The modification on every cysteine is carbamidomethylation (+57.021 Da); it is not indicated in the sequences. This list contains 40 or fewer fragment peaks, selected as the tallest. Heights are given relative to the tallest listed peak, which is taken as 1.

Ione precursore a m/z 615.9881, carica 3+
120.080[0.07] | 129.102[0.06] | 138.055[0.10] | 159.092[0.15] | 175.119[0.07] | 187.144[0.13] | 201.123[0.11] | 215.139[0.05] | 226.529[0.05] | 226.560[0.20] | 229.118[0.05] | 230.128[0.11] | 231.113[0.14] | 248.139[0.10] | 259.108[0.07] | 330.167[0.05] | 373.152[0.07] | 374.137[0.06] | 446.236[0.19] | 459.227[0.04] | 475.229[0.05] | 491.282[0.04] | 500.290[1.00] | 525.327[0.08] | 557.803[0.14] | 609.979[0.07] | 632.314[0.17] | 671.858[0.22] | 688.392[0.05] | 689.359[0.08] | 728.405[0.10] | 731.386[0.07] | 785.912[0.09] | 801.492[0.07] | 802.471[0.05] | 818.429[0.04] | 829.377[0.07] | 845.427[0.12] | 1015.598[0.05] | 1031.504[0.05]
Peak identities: 120.080 [immonium F] | 175.119 [y_1] | 187.144 [int TL-CO] | 215.139 [int TL] | 229.118 [int DI] | 248.139 [a_2] | 259.108 [b_2-NH3] | 373.152 [b_3-H2O] | 374.137 [b_3-NH3] | 491.282 [y_8-H2O++] | 500.290 [y_8++] | 525.327 [y_4] | 557.803 [y_9++] | 609.979 [prec-H2O+++] | 671.858 [y_11++] | 688.392 [y_5] | 728.405 [y_12++] | 785.912 [y_13++] | 829.377 [b_7-H2O]
Top candidate: QFDILDDPTLYPRPR - 99%
Chemical formula: C84H128N22O25
Precursor mass error: +0.2 ppm
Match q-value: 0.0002
Observed mass: 1844.942 Da
Order not fixed by the main ion series: Q1-F2, L5-D6, P8-L10, P12-P14
Likely interfering peptide: LSWNVWPSSR, 2+, precursor 616.31. Ions: 201.123 [b_2] | 446.236 [y_4] | 632.314 [y_5] | 731.386 [y_6] | 845.427 [y_7] | 1031.504 [y_8]

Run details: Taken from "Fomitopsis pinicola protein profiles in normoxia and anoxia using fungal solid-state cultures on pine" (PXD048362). The sample was obtained from Fomitopsis pinicola. The peptides come from proteins digested with trypsin. The mass spectrometer was Orbitrap Exploris 480.